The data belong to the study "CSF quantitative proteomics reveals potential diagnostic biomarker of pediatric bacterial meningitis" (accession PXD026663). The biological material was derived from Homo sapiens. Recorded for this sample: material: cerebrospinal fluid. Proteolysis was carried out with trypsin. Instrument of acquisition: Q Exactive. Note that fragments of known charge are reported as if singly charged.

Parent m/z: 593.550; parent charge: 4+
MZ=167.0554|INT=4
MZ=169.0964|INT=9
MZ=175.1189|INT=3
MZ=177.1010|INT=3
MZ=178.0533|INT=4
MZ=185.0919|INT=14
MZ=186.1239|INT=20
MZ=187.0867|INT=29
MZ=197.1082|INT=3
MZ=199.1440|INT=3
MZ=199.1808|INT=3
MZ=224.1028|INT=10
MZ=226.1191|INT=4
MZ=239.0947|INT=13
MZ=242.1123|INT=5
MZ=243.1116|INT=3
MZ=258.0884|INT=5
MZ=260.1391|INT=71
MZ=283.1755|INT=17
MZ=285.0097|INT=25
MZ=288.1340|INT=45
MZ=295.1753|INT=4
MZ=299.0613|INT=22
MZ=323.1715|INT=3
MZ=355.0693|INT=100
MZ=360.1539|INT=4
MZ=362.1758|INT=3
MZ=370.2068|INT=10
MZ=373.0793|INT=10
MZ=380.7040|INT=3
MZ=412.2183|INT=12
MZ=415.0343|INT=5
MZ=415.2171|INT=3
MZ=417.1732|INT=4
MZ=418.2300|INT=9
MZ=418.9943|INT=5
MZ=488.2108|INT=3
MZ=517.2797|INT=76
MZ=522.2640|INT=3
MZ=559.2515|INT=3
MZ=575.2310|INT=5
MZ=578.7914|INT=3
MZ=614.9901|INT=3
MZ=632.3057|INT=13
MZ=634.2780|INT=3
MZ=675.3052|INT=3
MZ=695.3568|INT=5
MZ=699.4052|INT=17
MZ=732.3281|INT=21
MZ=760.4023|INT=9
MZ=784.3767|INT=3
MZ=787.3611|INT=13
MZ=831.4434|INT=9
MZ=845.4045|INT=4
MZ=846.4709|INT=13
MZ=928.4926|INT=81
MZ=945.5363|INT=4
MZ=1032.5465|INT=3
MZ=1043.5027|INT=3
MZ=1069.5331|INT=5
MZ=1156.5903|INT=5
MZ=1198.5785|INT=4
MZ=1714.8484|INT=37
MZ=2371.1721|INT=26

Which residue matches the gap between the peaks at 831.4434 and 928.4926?
The two peaks differ by 97.0492; this matches proline (P), residue mass 97.0528.

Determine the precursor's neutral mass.
Mass (neutral) 2370.171 Da, computed as (m/z − 1.00728) × 4.

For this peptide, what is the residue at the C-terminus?
It is lysine (K).

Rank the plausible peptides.
TWSPGKPFDQALDPAKDPC[Carbamidomethyl]LK, 0.99

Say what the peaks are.
| m/z | ion |
|---|---|
| 517.2797 | y4 |
| 632.3057 | y5 +D |
| 760.4023 | y6 +K |
| 380.7040 | y6++ |
| 831.4434 | y7 +A |
| 928.4926 | y8 +P |
| 522.2640 | y9++ +D |
| 1156.5903 | y10 +L |
| 1714.8484 | y15 |
| 614.9901 | y16+++ +K |
| 695.3568 | y19+++ +SPG |
| 288.1340 | b2 +TW |
| 260.1391 | a2 |
| 2371.1721 | precursor |
| 169.0964 | internal PA |
| 185.0919 | internal SP |
| 186.1239 | internal GK |
| 224.1028 | internal SPG-H2O |
| 242.1123 | internal SPG |
| 258.0884 | internal PC[Carbamidomethyl] |
| 283.1755 | internal PGK |
| 360.1539 | internal PFD |
| 370.2068 | internal SPGK |
| 412.2183 | internal DPAK |
| 488.2108 | internal PFDQ |
| 559.2515 | internal PFDQA |